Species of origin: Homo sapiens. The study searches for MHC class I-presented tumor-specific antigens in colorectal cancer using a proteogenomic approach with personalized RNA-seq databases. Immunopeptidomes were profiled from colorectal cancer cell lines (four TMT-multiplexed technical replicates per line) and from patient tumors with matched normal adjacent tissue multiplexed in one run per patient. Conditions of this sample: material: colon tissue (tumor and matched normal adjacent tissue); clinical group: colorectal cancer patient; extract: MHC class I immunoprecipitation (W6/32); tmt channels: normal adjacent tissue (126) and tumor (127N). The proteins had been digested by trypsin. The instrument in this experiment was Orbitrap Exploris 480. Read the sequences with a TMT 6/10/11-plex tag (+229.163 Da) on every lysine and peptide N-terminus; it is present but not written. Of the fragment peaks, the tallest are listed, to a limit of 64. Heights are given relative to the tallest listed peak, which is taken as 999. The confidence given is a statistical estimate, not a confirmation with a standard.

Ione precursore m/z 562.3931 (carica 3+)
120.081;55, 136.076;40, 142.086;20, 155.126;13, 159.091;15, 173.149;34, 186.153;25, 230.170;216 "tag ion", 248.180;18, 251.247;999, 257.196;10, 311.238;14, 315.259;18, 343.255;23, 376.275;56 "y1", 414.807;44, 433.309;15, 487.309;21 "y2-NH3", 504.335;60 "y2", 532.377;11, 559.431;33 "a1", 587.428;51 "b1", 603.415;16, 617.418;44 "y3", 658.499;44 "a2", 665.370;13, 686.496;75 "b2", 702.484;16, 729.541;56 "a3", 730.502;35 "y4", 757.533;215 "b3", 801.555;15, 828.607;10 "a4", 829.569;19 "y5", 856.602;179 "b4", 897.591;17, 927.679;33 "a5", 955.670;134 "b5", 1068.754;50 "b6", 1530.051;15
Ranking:
  KVAVVLIQK [0.99]
PTMs: only the fixed ones
Chemical formula: C71[13C]12H148N15[15N]3O17
Calculated mass: 1684.1583 Da
Precursor error: -0.5 ppm
Share of listed intensity explained: 48%
Backbone bonds with an ion: 8 of 8
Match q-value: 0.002
From protein: Trafficking protein particle complex subunit 11 (TRAPPC11, Q7Z392)
Species: Homo sapiens
Termini: one end was not made by the enzyme
Residues the ladder does not order: none